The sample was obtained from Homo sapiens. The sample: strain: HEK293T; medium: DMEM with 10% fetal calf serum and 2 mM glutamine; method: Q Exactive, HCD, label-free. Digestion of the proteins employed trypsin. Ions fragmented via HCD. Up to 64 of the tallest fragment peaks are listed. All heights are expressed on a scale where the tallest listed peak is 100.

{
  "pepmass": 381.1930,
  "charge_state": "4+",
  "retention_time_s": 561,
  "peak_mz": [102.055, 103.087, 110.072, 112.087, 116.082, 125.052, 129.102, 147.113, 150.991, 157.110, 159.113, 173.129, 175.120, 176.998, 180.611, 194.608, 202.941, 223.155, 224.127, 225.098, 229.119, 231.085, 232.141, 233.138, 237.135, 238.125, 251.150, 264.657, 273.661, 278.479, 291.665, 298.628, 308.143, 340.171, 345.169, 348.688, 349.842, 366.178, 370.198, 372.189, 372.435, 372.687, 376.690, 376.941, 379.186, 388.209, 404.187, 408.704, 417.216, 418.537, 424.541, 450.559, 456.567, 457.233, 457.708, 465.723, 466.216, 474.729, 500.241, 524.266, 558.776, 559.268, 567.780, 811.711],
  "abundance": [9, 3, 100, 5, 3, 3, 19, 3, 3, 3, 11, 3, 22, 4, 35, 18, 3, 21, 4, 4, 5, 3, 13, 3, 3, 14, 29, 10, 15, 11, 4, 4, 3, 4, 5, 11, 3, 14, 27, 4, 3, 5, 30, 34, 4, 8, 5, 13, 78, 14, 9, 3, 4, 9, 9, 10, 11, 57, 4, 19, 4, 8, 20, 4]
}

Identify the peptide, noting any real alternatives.
HLHSVDHNHNRR [confident, 99%]

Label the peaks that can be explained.
Imm-H (110.072), y6 2+ (417.216), y7 2+ (474.729), p-NH3 4+ (376.941), p-H2O 4+ (376.690), b2 (251.150), b3-H2O (370.198), y1 (175.120), a2 (223.155), y9 2+ (567.780), y8 2+ (524.266), b3 2+ (194.608), b4 2+ (238.125), y6-NH3 2+ (408.704), y7-NH3 2+ (466.216), y6 3+ (278.479), y5 2+ (348.688), y7-H2O 2+ (465.723), b4-H2O (457.233), y10 3+ (424.541), y9-NH3 2+ (559.268), b3 (388.209), b6 2+ (345.169), Imm-R-NH3 (112.087), b4-H2O 2+ (229.119), y4 2+ (291.665), y9-H2O 2+ (558.776), y5-NH3 2+ (340.171), int(HS) (225.098), b2-H2O (233.138), y8 3+ (349.842), y1-H2O (157.110)

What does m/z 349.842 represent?
Identity of m/z 349.842: y8 3+ - the last 8 residues (VDHNHNRR), charge 3+.

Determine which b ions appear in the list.
b2, b3, b4 and b6.

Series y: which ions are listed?
y1, y4, y5, y6, y7, y8, y9 and y10.

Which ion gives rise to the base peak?
Peak m/z 110.072 -> Imm-H: the immonium ion of histidine.